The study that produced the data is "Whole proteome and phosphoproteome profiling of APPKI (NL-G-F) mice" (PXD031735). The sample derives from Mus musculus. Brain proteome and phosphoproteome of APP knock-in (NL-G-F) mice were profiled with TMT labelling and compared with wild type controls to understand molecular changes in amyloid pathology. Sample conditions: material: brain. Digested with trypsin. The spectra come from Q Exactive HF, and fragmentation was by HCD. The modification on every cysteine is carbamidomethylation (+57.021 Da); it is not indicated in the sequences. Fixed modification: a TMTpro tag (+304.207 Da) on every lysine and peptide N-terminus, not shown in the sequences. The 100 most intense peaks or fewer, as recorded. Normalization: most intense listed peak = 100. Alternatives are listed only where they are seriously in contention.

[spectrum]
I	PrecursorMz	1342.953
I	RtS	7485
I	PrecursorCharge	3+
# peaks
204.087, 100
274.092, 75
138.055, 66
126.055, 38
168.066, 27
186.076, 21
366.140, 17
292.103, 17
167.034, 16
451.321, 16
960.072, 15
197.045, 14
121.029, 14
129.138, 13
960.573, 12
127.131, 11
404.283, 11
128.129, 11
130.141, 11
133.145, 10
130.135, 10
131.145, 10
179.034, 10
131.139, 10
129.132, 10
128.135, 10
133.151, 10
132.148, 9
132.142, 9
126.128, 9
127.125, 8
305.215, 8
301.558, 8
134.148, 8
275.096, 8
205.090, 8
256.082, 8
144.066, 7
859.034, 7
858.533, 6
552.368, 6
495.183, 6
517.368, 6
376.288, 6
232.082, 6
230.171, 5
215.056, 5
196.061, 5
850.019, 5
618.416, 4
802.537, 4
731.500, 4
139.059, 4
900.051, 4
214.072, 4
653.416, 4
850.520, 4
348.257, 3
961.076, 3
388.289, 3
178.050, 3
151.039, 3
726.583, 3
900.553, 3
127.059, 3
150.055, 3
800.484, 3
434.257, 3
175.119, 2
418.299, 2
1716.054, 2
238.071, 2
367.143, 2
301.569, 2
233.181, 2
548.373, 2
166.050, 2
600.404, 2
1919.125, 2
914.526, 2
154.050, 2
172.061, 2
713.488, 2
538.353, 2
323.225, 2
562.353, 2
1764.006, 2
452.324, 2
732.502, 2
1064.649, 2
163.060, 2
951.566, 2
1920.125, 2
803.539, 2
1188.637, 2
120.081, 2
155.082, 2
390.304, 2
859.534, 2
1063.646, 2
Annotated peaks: 451.321 y1, 552.368 y2, 653.416 y3, 800.484 y4, 914.526 y5, 404.283 b1, 517.368 b2, 618.416 b3, 731.500 b4, 802.537 b5, 1063.646 b7, 600.404 b3-H2O, 713.488 b4-H2O, 376.288 a1, 138.055 ox HexNAc fragment, 144.066 ox HexNAc fragment, 168.066 ox HexNAc-2H2O, 186.076 ox HexNAc-H2O, 204.087 ox HexNAc, 274.092 ox NeuAc-H2O, 292.103 ox NeuAc, 366.140 ox HexHexNAc, 858.533 Y0^2+, 960.072 Y1^2+, 1716.054 Y0, 1919.125 Y1, 120.081 imm F, 305.215 whole tag, 126.128 reporter, 127.125 reporter, 127.131 reporter, 128.129 reporter, 128.135 reporter, 129.132 reporter, 129.138 reporter, 130.135 reporter, 130.141 reporter, 131.139 reporter, 131.145 reporter, 132.142 reporter, 132.148 reporter, 133.145 reporter, 133.151 reporter, 134.148 reporter, 139.059 ox HexNAc fragment M+1, 205.090 ox HexNAc M+1, 275.096 ox NeuAc-H2O M+1, 367.143 ox HexHexNAc M+1, 452.324 y1 M+1, 732.502 b4 M+1, 803.539 b5 M+1, 859.034 Y0^2+ M+1, 859.534 Y0^2+ M+2, 960.573 Y1^2+ M+1, 961.076 Y1^2+ M+2, 1064.649 b7 M+1, 1920.125 Y1 M+1
Shortlist: {"VLTLANFTTK, glycosylated (about 2310 Da of glycan, composition uncertain), taking the precursor as the M+1 isotope peak": 0.90}